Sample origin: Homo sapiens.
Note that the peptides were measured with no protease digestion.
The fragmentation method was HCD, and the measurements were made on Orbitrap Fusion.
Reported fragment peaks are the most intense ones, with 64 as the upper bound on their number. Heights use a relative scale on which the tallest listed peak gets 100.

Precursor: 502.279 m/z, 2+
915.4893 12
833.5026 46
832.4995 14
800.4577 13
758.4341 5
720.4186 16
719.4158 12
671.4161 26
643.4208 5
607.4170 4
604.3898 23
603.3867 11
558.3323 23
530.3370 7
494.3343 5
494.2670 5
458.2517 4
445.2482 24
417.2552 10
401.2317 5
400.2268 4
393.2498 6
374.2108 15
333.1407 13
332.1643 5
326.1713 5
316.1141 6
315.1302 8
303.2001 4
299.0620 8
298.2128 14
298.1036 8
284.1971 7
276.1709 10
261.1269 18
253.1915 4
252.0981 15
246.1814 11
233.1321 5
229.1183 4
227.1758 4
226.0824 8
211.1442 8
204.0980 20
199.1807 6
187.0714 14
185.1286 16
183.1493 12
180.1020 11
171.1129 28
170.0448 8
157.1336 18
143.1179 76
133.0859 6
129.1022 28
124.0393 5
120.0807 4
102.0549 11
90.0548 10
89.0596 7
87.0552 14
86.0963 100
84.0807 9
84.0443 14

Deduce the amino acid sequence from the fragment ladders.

For the precursor at m/z 502.279 in charge state 2+, the neutral mass is 1002.543 Da.

y ions, from the C-terminus, starting at water plus a proton (19.018):
y1 90.0548: +71.0370 = A
y2 204.0980: +114.0432 = N
y3 333.1407: +129.0427 = E
What is left from the last y ion to MH+: 670.41 = unidentified residues

Start at 1.007 (a proton) and follow the b series from the N-terminus:
b2 185.1286: +184.1213 = a gap, perhaps A + L/I
b3 298.2128: +113.0842 = L/I
b4 445.2482: +147.0354 = M(+15.99)
b5 558.3323: +113.0841 = L/I
b6 671.4161: +113.0838 = L/I
b7 800.4577: +129.0416 = E
MH+ less water exceeds the last b ion by 185.08, corresponding to a gap, perhaps A + N, or G + Q

That gives <184.1213>LM(ox)LLENA; these steps do not settle the rest. Any L could be I.

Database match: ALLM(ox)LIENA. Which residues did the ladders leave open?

AL accounts for the 184.1213 gap (calc. 184.121).
Total: 1002.542 Da calculated, 1002.543 Da from the precursor.

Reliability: firm
Fragment ions: y1 (90.0548) | y2 (204.0980) | y3 (333.1407) | b2 (185.1286) | b3 (298.2128) | b4 (445.2482) | b5 (558.3323) | b6 (671.4161) | b7 (800.4577) | y2-NH3 (187.0714) | y3-H2O (315.1302) | y3-NH3 (316.1141) | y8-NH3 (915.4893) | b5-CH4SO (494.3343) | b6-CH4SO (607.4170) | a2 (157.1336) | a4 (417.2552) | a5 (530.3370) | a6 (643.4208) | internal-LLM(ox) (374.2108) | immonium E-H2O (84.0443) | immonium L/I (86.0963) | immonium N (87.0552) | immonium E (102.0549)